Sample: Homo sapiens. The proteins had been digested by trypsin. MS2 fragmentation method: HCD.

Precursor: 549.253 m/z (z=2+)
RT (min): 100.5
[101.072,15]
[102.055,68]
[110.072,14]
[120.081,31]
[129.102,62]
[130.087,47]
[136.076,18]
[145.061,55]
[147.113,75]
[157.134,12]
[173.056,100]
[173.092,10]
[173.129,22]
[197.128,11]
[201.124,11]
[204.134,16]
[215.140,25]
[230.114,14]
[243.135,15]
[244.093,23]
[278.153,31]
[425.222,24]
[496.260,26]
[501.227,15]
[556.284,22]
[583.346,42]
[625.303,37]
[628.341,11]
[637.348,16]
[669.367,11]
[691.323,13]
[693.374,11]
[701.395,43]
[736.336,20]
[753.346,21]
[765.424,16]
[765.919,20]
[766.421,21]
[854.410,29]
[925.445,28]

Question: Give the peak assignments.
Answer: 173.056: b1 | 147.113: y1 | 102.055: immonium E | 129.102: y1-H2O | 145.061: a1 | 130.087: y1-NH3 | 625.303: y5 | 120.081: immonium F | 278.153: y2 | 854.410: y7 | 925.445: y8 | 496.260: y4 | 425.222: y3 | 244.093: b2 | 736.336: y6-NH3 | 101.072: immonium Q | 230.114: int TQ | 173.092: int AT

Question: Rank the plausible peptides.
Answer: (carb)-EATQEAFMK
Confidence in the match: 0.99

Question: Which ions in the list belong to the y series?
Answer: y1, y2, y3, y4, y5, y7 and y8.

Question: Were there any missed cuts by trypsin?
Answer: There are none.

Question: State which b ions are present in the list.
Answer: b1 and b2.

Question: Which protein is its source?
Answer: Fructose-bisphosphate aldolase B (ALDOB, P05062), residues 322 to 330.